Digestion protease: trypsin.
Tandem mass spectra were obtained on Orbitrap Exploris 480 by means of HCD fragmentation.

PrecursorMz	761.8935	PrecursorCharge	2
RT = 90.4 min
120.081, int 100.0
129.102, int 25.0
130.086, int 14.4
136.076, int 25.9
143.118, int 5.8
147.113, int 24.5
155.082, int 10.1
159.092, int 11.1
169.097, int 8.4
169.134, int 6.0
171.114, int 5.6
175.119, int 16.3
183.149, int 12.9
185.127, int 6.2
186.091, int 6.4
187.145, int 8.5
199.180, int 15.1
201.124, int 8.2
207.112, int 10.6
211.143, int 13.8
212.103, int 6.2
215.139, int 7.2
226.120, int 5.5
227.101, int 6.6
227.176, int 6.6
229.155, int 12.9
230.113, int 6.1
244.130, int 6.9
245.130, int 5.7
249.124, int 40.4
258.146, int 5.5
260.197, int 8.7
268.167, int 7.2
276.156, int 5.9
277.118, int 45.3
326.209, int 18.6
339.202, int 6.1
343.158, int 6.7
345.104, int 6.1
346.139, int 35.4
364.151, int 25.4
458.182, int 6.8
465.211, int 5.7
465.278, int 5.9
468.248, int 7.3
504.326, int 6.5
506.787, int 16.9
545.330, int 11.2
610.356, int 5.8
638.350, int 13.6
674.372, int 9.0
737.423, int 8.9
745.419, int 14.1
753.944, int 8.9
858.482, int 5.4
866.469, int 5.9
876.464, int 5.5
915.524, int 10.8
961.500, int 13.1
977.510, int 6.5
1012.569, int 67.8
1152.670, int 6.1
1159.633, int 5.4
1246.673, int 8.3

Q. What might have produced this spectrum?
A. FESFPGLAEGLLDK
Match confidence: confident

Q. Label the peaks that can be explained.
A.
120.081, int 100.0 Imm-F
129.102, int 25.0 y1-H2O
130.086, int 14.4 y1-NH3
136.076, int 25.9 ?
143.118, int 5.8 GL-CO internal
147.113, int 24.5 y1
155.082, int 10.1 PG internal
159.092, int 11.1 ?
169.097, int 8.4 ?
169.134, int 6.0 ?
171.114, int 5.6 GL internal
175.119, int 16.3 ?
183.149, int 12.9 ?
185.127, int 6.2 LA internal
186.091, int 6.4 ?
187.145, int 8.5 ?
199.180, int 15.1 LL-CO internal
201.124, int 8.2 ?
207.112, int 10.6 ?
211.143, int 13.8 ?
212.103, int 6.2 ?
215.139, int 7.2 ?
226.120, int 5.5 ?
227.101, int 6.6 ?
227.176, int 6.6 LL internal
229.155, int 12.9 ?
230.113, int 6.1 ?
244.130, int 6.9 y2-H2O
245.130, int 5.7 FP internal
249.124, int 40.4 a2
258.146, int 5.5 ?
260.197, int 8.7 ?
268.167, int 7.2 PGL internal
276.156, int 5.9 ?
277.118, int 45.3 b2
326.209, int 18.6 ?
339.202, int 6.1 PGLA internal
343.158, int 6.7 ?
345.104, int 6.1 ?
346.139, int 35.4 b3-H2O
364.151, int 25.4 b3
458.182, int 6.8 ?
465.211, int 5.7 ?
465.278, int 5.9 ?
468.248, int 7.3 PGLAE internal
504.326, int 6.5 ?
506.787, int 16.9 y10++
545.330, int 11.2 y5
610.356, int 5.8 ?
638.350, int 13.6 ?
674.372, int 9.0 y6
737.423, int 8.9 ?
745.419, int 14.1 ?
753.944, int 8.9 ?
858.482, int 5.4 ?
866.469, int 5.9 ?
876.464, int 5.5 ?
915.524, int 10.8 y9
961.500, int 13.1 ?
977.510, int 6.5 ?
1012.569, int 67.8 y10
1152.670, int 6.1 ?
1159.633, int 5.4 y11
1246.673, int 8.3 y12

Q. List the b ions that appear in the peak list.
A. b2 and b3.